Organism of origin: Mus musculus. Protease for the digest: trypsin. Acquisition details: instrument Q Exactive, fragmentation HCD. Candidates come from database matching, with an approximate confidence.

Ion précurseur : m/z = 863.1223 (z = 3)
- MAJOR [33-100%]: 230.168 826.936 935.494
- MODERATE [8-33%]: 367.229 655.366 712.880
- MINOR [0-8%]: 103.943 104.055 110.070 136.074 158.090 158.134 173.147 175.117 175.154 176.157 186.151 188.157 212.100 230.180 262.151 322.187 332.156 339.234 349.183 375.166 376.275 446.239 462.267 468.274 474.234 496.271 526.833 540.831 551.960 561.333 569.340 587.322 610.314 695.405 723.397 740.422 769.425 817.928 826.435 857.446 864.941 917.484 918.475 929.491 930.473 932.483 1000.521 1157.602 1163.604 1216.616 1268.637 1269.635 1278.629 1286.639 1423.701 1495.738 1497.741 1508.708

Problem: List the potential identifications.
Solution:
  [TMT6plex]-HENLK[TMT6plex]GGDDLDPNYVLSSR (very strong, 99%)

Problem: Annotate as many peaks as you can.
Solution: 935.494 -> y8+ | 826.936 -> b11++ | 712.880 -> b9++ | 655.366 -> b8++ | 367.229 -> b1+ | 175.117 -> y1+ | 375.166 -> PNY internal | 212.100 -> PN internal | 610.314 -> b3+ | 496.271 -> b2+ | 917.484 -> y8-H2O+ | 932.483 -> b13++ | 540.831 -> b5++ | 918.475 -> y8-NH3+ | 339.234 -> a1+ | 474.234 -> PNYV internal | 136.074 -> Imm-Y | 723.397 -> b4+ | 349.183 -> y3+ | 462.267 -> y4+ | 1163.604 -> y10+ | 695.405 -> a4+ | 817.928 -> b11-H2O++ | 158.090 -> y1-NH3+ | 1278.629 -> y11+ | 769.425 -> b10++ | 262.151 -> y2+ | 332.156 -> y3-NH3+ | 110.070 -> Imm-H | 857.446 -> precursor-NH3+++ | 468.274 -> a2+ | 587.322 -> PNYVL internal | 561.333 -> y5+ | 569.340 -> b6++

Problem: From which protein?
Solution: Creatine kinase M-type (Ckm, P07310), residues 112 to 130.